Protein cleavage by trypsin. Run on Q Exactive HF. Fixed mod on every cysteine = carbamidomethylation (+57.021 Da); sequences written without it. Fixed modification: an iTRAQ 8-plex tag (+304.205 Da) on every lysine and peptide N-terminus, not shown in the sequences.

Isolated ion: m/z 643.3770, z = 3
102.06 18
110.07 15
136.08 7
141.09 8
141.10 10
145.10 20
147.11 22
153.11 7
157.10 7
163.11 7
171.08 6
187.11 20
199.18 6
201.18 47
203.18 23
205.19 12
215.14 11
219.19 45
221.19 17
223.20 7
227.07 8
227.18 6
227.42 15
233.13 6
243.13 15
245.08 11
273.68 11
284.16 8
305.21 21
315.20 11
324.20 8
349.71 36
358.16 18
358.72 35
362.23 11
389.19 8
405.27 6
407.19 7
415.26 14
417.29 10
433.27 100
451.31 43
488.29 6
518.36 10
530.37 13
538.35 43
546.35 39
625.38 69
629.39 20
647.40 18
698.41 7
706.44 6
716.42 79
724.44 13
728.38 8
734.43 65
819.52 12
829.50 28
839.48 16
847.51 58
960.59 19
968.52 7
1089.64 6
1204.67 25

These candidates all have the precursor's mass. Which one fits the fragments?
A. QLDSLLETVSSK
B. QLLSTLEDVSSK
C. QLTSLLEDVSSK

Best fit: C
b and y ions matched: 7 for A, 12 for B and 14 for C.

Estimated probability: 0.99
Peak identities: 433.27 [b1], 716.42 [b4-H2O], 625.38 [y3], 734.43 [b4], 847.51 [b5], 538.35 [y2], 451.31 [y1], 546.35 [b2], 829.50 [b5-H2O], 1204.67 [b8], 305.21 [whole tag], 187.11 [internal-VS], 629.39 [b3-H2O], 960.59 [b6], 647.40 [b3], 102.06 [imm(E)], 358.16 [internal-LED], 839.48 [y5], 243.13 [internal-LE], 724.44 [y4], 819.52 [a5], 245.08 [internal-ED], 518.36 [a2], 227.07 [internal-ED-H2O], 968.52 [y6], 706.44 [y4-H2O], 1089.64 [b7], 405.27 [a1]